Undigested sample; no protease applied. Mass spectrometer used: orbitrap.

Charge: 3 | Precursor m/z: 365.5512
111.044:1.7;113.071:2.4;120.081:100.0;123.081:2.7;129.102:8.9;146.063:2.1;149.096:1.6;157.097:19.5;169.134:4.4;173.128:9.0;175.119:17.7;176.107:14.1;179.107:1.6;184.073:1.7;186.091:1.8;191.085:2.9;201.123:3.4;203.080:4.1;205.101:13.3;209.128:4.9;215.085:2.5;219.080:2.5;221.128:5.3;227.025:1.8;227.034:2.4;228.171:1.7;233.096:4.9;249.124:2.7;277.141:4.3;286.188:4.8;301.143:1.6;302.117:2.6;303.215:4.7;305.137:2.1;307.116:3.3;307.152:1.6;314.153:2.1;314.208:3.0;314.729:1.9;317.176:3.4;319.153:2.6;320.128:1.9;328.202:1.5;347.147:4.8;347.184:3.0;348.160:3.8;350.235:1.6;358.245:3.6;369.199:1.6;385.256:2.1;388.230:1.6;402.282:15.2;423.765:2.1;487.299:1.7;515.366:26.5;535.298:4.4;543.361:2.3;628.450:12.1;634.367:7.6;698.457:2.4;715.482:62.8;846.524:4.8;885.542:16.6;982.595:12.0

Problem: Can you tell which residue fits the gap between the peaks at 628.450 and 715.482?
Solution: The gap amounts to 87.032; the matching residue is serine (S) at residue mass 87.032.

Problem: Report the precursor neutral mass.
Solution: It is 1093.632 Da, since (m/z − 1.00728) × 3 gives that value.

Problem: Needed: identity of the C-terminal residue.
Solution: Residue: arginine (R).

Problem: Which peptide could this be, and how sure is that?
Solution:
- FTMSLLVKR | 0.99

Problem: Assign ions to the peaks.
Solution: immonium F 120.081; int. SL-CO 173.128; y1 175.119; int. MS-CO 191.085; int. SL 201.123; int. TM-CO 205.101; int. TM-H2O 215.085; int. MS 219.080; a2 221.128; int. VK 228.171; int. TM 233.096; b2 249.124; y2-NH3 286.188; int. TMS-H2O 302.117; y2 303.215; int. SLL 314.208; y5²⁺ 314.729; int. TMS 320.128; y6²⁺ 358.245; y3-NH3 385.256; y3 402.282; y7²⁺ 423.765; y4 515.366; y5 628.450; y6-NH3 698.457; y6 715.482; y7 846.524

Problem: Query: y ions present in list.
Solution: y1, y2, y3, y4, y5, y6 and y7.

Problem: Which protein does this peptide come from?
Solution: GRB10-interacting GYF protein 2 (GIGYF2, Q6Y7W6), residues 563 to 571.

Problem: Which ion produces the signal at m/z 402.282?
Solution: At m/z 402.282 the ion is y3, which denotes the last 3 residues (VKR), charge 1+.

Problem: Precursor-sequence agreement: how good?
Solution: By calculation the m/z is 365.5512, which means an error of 0.0 ppm.